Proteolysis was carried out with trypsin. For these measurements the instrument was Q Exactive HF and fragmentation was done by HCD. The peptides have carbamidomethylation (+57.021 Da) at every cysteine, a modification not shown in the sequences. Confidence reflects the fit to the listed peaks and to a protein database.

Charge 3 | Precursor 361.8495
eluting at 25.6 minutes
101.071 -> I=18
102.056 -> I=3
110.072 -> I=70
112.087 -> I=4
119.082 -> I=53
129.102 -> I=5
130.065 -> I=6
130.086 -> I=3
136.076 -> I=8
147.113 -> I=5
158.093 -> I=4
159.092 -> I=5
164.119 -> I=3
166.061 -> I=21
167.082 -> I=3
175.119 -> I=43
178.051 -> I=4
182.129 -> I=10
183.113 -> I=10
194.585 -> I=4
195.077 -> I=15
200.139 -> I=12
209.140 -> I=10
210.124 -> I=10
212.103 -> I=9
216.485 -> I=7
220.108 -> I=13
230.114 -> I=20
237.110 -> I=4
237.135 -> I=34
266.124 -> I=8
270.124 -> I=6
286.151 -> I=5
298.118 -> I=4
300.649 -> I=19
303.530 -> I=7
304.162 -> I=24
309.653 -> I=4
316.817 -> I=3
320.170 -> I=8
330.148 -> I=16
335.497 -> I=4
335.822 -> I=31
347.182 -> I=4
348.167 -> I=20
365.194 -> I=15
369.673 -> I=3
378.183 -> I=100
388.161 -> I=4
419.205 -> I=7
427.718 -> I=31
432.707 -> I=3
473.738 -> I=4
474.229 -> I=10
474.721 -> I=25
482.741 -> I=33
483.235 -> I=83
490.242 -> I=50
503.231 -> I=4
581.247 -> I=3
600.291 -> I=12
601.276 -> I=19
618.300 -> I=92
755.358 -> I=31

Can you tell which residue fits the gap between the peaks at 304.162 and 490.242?
Peak-to-peak difference 186.080; matches tryptophan (W), residue mass 186.079.

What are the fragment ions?
101.071  imm. Q
102.056  imm. E
110.072  imm. H
112.087  imm. R-NH3
158.093  y1-NH3
159.092  imm. W
175.119  y1
209.140  internal VH-CO
212.103  b2-H2O
230.114  b2
237.110  y3-NH3^2
237.135  internal VH
266.124  internal HQ
286.151  y2-H2O
300.649  y4-H2O^2
304.162  y2
309.653  y4^2
365.194  internal QVH
369.673  y5-NH3^2
378.183  y5^2
419.205  y6-NH3^2
427.718  y6^2
482.741  y7-H2O^2
483.235  y7-NH3^2
490.242  y3
581.247  internal HQWE
600.291  y4-H2O
601.276  y4-NH3
618.300  y4
755.358  y5

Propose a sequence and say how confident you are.
TQVHQWER
Estimated confidence: high, 99%